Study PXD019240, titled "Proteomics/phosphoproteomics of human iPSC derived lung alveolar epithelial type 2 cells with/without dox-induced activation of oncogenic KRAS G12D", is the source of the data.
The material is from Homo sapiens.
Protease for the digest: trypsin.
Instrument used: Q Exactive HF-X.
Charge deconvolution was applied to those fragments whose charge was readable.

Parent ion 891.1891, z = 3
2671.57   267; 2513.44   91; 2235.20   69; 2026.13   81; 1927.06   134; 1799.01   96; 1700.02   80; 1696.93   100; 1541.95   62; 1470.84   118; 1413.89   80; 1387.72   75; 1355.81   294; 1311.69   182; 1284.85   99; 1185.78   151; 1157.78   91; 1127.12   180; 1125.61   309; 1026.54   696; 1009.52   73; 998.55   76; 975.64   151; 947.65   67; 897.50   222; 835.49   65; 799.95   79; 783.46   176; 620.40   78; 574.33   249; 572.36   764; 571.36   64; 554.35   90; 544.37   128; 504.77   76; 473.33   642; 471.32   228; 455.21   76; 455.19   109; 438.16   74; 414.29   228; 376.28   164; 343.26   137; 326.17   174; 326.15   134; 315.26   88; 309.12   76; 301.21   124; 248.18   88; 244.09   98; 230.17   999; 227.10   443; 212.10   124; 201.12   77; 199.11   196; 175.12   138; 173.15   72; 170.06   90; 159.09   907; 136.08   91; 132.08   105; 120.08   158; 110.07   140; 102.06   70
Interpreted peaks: y1 175.12, y5 574.33, y13 1387.72, y16 1696.93, b1 343.26, b2 414.29, b5 975.64, b7 1185.78, b8 1284.85, b9 1413.89, b10 1541.95, b12 1700.02, a1 315.26, a5 947.65, a7 1157.78, prec 2671.57, Imm-E 102.06, Imm-F 120.08, cleaved tag 230.17
Call: (tmt)-LAFGK(tmt)PLVEQGTVLADIAQSR
Posterior probability: 99%
Modified residues: a TMT 6/10/11-plex tag on the N-terminus and a TMT 6/10/11-plex tag on K5 | Monoisotopic mass: 2670.5474 Da | Precursor mass error: -0.7 ppm | Intensity explained: 28% | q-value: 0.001 | Source protein: Acyl-CoA dehydrogenase family member 10 (ACAD10, Q6JQN1) | Taxon: Homo sapiens | Order taken from the database: F3-K5, P6-L7, G11-T12, V13-D16, I17-S20